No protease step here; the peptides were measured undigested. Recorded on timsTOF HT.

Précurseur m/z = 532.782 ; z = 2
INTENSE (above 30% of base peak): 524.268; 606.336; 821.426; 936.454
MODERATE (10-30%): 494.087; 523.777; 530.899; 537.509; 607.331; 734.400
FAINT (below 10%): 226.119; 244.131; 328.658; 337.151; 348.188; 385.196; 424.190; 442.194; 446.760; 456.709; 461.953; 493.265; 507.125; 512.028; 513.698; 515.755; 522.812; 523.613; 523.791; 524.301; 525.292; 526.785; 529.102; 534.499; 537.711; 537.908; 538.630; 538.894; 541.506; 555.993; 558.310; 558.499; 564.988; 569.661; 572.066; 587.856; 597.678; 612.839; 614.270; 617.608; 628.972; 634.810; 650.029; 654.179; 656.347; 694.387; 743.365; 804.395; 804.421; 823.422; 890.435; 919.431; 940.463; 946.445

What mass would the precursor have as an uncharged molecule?
1063.549 Da, where the mass equals 2 times (m/z − 1.00728).

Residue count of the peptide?
Residue count: 9.

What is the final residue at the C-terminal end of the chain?
Arginine (R)

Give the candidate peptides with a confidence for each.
{"KDSQGNLFR": "confident, 99%"}

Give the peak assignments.
b2-H2O (226.12), b2 (244.13), b4-NH3 (442.19), p-H2O^2+ (523.78), p-NH3^2+ (524.27), y5 (606.34), y6 (734.40), b7 (743.37), y7-NH3 (804.40), y7 (821.43), b8 (890.44), y8-NH3 (919.43), y8 (936.45)

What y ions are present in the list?
y5, y6, y7 and y8.